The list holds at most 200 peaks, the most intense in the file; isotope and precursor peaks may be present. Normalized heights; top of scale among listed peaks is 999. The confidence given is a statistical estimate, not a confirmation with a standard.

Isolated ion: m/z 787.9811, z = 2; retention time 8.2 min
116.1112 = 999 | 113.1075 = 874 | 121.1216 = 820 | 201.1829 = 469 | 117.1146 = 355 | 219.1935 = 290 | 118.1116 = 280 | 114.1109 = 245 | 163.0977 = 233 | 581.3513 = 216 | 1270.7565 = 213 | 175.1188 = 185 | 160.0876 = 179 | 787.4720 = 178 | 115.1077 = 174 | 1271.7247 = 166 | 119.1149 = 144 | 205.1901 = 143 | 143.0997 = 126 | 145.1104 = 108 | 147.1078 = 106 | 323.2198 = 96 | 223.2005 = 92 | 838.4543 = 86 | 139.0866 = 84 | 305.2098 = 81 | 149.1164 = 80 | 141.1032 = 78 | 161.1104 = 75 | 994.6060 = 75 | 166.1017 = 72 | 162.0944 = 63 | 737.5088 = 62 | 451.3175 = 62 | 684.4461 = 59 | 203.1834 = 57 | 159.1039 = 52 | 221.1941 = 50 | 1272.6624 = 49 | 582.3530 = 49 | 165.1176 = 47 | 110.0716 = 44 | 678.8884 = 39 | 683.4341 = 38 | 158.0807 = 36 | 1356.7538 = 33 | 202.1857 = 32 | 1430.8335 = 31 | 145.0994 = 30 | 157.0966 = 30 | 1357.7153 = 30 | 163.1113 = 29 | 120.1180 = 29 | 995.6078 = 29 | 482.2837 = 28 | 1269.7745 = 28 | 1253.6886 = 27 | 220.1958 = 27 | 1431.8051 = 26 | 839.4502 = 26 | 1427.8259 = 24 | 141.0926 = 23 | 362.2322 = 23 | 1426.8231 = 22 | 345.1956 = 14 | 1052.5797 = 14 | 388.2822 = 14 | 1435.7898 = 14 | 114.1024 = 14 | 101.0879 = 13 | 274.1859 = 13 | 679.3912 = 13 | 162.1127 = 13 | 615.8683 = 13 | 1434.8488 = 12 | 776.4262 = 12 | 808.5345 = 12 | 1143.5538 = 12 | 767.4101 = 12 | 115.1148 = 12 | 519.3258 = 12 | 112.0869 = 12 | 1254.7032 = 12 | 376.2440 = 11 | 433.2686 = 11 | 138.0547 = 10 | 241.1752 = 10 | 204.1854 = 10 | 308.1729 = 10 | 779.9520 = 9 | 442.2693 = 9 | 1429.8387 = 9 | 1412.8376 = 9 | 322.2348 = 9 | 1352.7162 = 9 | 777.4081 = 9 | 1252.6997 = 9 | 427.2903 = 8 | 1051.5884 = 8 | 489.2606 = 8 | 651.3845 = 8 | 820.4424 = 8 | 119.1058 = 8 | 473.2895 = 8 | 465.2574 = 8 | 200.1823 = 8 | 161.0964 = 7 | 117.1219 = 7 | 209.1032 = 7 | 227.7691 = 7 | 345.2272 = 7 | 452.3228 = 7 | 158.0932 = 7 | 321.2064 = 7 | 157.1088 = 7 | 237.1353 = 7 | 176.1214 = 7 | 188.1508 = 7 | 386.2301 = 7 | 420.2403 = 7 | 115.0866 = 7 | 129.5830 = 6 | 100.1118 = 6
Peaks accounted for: 110.07 = imm(H), 112.09 = imm(R-NH3), 113.11 = reporter, 114.10 = reporter, 114.11 = reporter, 115.11 = reporter, 115.11 = reporter, 116.11 = reporter, 117.11 = reporter, 117.12 = reporter, 118.11 = reporter, 119.11 = reporter, 119.11 = reporter, 120.12 = reporter, 121.12 = reporter, 157.11 = y1-H2O, 158.09 = y1-NH3, 175.12 = y1, 176.12 = y1 isotope, 274.19 = y2, 305.21 = cleaved tag, 345.23 = y3, 465.26 = y4-NH3, 482.28 = y4, 581.35 = y5, 582.35 = y5 isotope, 615.87 = b6(2+), 651.38 = b7(2+), 737.51 = b1, 767.41 = y7, 808.53 = b2, 820.44 = y8-H2O, 838.45 = y8, 839.45 = y8 isotope, 994.61 = b4, 995.61 = b4 isotope
Best match: [iTRAQ8plex]-K[iTRAQ8plex]AADVHAVR
Certainty: 0.99
Mods: an iTRAQ 8-plex tag on the N-terminus and an iTRAQ 8-plex tag on K1; Calculated monoisotopic mass: 1573.9514 Da; Precursor error: -2.4 ppm; Matched intensity: 54%; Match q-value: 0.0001; Neutral mass: 1573.948 Da; Order not fixed by the main ion series: A3-D4

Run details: The sample was sourced from Acanthochromis polyacanthus. Recorded for this sample: material: whole brain; time: juvenile, 5 weeks old; extract: protein, tryptic peptides, SCX fractionated; mixed channels: control and elevated CO2 (short-term, long-term, inter-generational) for sensitive and tolerant parental phenotypes. Proteolytic enzyme: trypsin. MS/MS acquired on Q Exactive HF.